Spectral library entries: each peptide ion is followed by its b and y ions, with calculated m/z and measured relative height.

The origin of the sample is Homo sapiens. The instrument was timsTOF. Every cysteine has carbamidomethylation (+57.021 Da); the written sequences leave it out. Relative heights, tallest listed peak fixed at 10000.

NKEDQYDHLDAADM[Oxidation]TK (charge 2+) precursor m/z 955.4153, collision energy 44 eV
- (510.223;9277) y4
- (581.260;6484) y5
- (615.273;4143) b5
- (652.297;6577) y6
- (767.324;5493) y7
- (778.337;7207) b6
- (893.364;10000) b7
- (1258.533;4055) b10

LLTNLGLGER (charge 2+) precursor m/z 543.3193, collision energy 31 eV
- (175.119;300) y1
- (227.175;2333) b2
- (304.162;2800) y2
- (361.183;3232) y3
- (442.266;4866) b4
- (474.267;3066) y4
- (531.289;7632) y5
- (612.372;3401) b6
- (644.373;4634) y6
- (758.416;4700) y7
- (859.463;10000) y8
- (972.547;2566) y9

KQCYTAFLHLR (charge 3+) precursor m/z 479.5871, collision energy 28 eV
- (213.135;2329) y3 2+
- (288.203;4314) y2
- (343.211;5479) y5 2+
- (417.191;3835) b3
- (425.262;8770) y3
- (429.253;5410) y7 2+
- (450.208;4314) b7 2+
- (538.346;10000) y4
- (580.255;7397) b4
- (590.800;7944) y9 2+
- (681.302;2329) b5
- (685.414;7876) y5
- (752.340;6714) b6
- (756.452;685) y6
- (857.499;3835) y7
- (899.408;1918) b7
- (1020.562;5889) y8

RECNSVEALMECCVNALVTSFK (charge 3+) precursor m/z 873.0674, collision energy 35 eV
- (294.181;5591) y2
- (473.706;6460) b8 2+
- (482.261;3167) y4
- (530.248;4722) b9 2+
- (581.329;4844) y5
- (595.768;4907) b10 2+
- (714.336;4409) y12 2+
- (746.325;6831) b6
- (765.451;10000) y7
- (779.857;621) y13 2+
- (879.493;3975) y8
- (926.876;5527) b15 2+
- (946.405;1242) b8
- (978.562;4534) y9
- (1018.936;5342) b17 2+
- (1059.489;1987) b9
- (1068.471;5029) b18 2+
- (1190.529;1242) b10
- (1298.623;2050) y11

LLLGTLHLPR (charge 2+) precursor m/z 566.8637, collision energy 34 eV
- (227.175;2896) b2
- (272.172;4421) y2
- (385.256;6265) y3
- (498.329;2158) b5
- (522.315;3315) y4
- (635.399;3210) y5
- (736.446;5000) y6
- (748.472;3369) b7
- (793.468;6631) y7
- (861.556;1210) b8
- (906.552;10000) y8
- (1019.636;4158) y9

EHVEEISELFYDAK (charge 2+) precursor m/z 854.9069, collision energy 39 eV
- (218.150;3789) y2
- (267.109;10000) b2
- (333.177;2122) y3
- (366.177;8081) b3
- (495.220;6465) b4
- (496.240;9951) y4
- (624.262;9092) b5
- (643.309;9595) y5
- (737.346;5557) b6
- (756.393;3940) y6
- (824.378;1666) b7
- (885.435;3687) y7
- (953.421;1515) b8
- (972.467;5254) y8
- (1066.505;707) b9
- (1085.551;3384) y9
- (1213.573;6768) b10
- (1214.594;657) y10
- (1343.637;4646) y11
- (1442.705;1111) y12

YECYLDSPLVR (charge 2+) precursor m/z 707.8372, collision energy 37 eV
- (453.144;5439) b3
- (484.324;4648) y4
- (571.356;8071) y5
- (686.383;10000) y6
- (799.467;5439) y7
- (962.531;2192) y8
- (1122.561;2368) y9

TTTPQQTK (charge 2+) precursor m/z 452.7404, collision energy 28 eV
- (248.160;7563) y2
- (401.203;10000) b4
- (504.278;7998) y4
- (601.330;8784) y5
- (702.378;7480) y6
- (758.368;3652) b7
- (803.426;8262) y7

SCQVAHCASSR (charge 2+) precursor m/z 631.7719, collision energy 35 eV
- (349.183;4302) y3
- (376.129;3604) b3
- (546.234;10000) b5
- (580.251;523) y5
- (683.293;1570) b6
- (717.310;5117) y6
- (788.347;3372) y7
- (843.324;3721) b7
- (887.415;4478) y8
- (914.361;4302) b8
- (1015.474;1802) y9